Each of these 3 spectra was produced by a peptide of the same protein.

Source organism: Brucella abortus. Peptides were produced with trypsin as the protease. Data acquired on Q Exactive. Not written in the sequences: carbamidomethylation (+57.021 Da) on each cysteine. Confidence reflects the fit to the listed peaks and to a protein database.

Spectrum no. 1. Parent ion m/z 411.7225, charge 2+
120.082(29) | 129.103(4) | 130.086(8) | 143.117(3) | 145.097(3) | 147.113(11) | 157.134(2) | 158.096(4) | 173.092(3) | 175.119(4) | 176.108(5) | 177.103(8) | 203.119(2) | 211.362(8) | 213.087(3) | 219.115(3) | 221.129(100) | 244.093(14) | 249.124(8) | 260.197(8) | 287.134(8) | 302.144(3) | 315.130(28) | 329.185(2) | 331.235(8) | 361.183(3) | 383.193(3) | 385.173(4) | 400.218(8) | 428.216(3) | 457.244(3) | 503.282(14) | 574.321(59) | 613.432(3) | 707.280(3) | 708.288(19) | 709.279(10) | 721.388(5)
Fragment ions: y1 = 147.113 | y2 = 260.197 | y3 = 331.235 | y5 = 503.282 | y6 = 574.321 | y7 = 721.388 | b2 = 249.124 | y1-18 = 129.103 | y1-17 = 130.086 | a2 = 221.129 | internal FA = 219.115 | internal AGN[+0.9840] = 244.093 | internal AGN[+0.9840]A = 315.130 | immonium F = 120.082
Proposed sequence: TFAGN[+0.9840]AIK (confidence 98%)

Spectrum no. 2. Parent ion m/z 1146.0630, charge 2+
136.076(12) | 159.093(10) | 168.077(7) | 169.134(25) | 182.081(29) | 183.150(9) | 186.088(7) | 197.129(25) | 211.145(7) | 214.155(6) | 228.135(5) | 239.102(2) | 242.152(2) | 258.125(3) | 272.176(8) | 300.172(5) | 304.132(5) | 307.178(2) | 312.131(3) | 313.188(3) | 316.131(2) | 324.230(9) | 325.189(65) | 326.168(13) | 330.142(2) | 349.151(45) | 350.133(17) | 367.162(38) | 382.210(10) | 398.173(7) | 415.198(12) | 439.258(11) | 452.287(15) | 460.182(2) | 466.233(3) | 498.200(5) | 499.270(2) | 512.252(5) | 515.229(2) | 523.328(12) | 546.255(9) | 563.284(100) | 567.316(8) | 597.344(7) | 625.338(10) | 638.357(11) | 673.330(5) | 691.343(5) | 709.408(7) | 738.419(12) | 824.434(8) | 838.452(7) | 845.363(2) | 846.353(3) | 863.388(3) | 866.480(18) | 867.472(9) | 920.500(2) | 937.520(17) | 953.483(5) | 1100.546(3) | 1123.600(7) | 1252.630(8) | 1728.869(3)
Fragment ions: y1 = 182.081 | y2 = 239.102 | y3 = 367.162 | y4 = 466.233 | y5 = 563.284 | y6 = 691.343 | b2 = 300.172 | b3 = 415.198 | b4 = 512.252 | b5 = 625.338 | b6 = 738.419 | b7 = 866.480 | b8 = 937.520 | b9 = 1123.600 | b10 = 1252.630 | y3-18 = 349.151 | y3-17 = 350.133 | y5-17 = 546.255 | b8-17 = 920.500 | a2 = 272.176 | a5 = 597.344 | internal PV-28 = 169.134 | internal PI-28 = 183.150 | internal QG = 186.088 | internal PV = 197.129 | internal PI = 211.145 | internal LQ-28 = 214.155 | internal VQ = 228.135 | internal LQ = 242.152 | internal AW = 258.125 | internal NSQ-18 = 312.131 | internal LQA = 313.188 | internal WE = 316.131 | internal PIL = 324.230 | internal QPV = 325.189 | internal NSQ = 330.142 | internal PVQG = 382.210 | internal IDPI = 439.258 | internal PILQ = 452.287 | internal LQAW = 499.270 | internal QAWE = 515.229 | internal PILQA = 523.328 | internal PILQAW = 709.408 | immonium Y = 136.076 | immonium W = 159.093
Proposed sequence: WIDPILQAWEFNSQPVQGY (confidence 99%)

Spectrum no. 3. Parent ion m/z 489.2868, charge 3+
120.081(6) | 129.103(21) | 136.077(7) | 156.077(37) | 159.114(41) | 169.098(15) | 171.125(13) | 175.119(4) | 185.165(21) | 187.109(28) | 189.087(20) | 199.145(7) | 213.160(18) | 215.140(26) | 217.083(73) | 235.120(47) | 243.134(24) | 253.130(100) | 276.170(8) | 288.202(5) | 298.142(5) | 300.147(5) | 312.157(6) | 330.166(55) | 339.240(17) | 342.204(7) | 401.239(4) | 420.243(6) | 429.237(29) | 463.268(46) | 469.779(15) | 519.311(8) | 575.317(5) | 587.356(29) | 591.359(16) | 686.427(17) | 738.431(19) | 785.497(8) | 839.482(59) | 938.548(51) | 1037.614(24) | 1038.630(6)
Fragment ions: y1 = 156.077 | y2 = 253.130 | y4 = 463.268 | y5 = 591.359 | y6 = 738.431 | y7 = 839.482 | y7^2+ = 420.243 | y8 = 938.548 | y8^2+ = 469.779 | y9 = 1037.614 | y9^2+ = 519.311 | b2 = 187.109 | b4 = 429.237 | y2-18 = 235.120 | b2-18 = 169.098 | b3-18 = 298.142 | a2 = 159.114 | a4 = 401.239 | internal IV-28 = 185.165 | internal SE-28 = 189.087 | internal VV = 199.145 | internal IV = 213.160 | internal EI-28 = 215.140 | internal SE = 217.083 | internal EI = 243.134 | internal FK = 276.170 | internal SEI-18 = 312.157 | internal SEI = 330.166 | internal KPI = 339.240 | internal EIV = 342.204 | immonium F = 120.081
Proposed sequence: VSEIVVTFKPIPH (confidence 99%)

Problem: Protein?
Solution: Glucose-6-phosphate 1-dehydrogenase (zwf, Q578Q7).

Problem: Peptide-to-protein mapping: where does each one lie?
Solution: TFAGNAIK (61-68), VSEIVVTFKPIPH (347-359), WIDPILQAWEFNSQPVQGY (448-466).

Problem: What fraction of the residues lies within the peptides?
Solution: They cover 8% of the protein, 40 of its 491 residues.